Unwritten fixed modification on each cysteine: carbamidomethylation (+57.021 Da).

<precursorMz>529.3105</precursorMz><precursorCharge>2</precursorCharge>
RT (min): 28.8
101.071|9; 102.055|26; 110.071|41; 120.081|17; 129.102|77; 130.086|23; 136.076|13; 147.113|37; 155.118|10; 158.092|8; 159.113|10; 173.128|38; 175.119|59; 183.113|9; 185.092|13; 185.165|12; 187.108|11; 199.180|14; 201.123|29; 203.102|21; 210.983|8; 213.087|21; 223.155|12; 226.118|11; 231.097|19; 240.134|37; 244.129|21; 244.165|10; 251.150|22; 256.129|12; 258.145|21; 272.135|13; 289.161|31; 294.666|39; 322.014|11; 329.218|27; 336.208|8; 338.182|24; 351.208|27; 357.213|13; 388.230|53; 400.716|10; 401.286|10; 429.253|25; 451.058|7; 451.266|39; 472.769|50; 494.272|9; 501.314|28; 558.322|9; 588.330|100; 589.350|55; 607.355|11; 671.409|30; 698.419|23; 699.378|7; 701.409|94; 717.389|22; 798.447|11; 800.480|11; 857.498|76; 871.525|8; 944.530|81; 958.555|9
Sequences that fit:
#1 LSGVLHIYR, 0.99
Chemical formula: C49H80N14O12
Cleavages seen: 8 of 8
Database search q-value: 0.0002
Order taken from the database: none
Peak labels:
110.071: H immonium
136.076: Y immonium
158.092: y1-NH3
173.128: a2
175.119: y1
183.113: b2-H2O
201.123: b2
223.155: internal LH-CO
226.118: internal SGV-H2O
240.134: b3-H2O
244.129: internal SGV
251.150: internal LH
258.145: b3
294.666: y4++
329.218: a4
338.182: y2
351.208: y5++
357.213: b4
429.253: y7++
451.266: y3
472.769: y8++
588.330: y4
589.350: b6-H2O
607.355: b6
701.409: y5
800.480: y6
857.498: y7
944.530: y8

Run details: The proteins had been digested by trypsin. Instrument of acquisition: Q Exactive HF-X.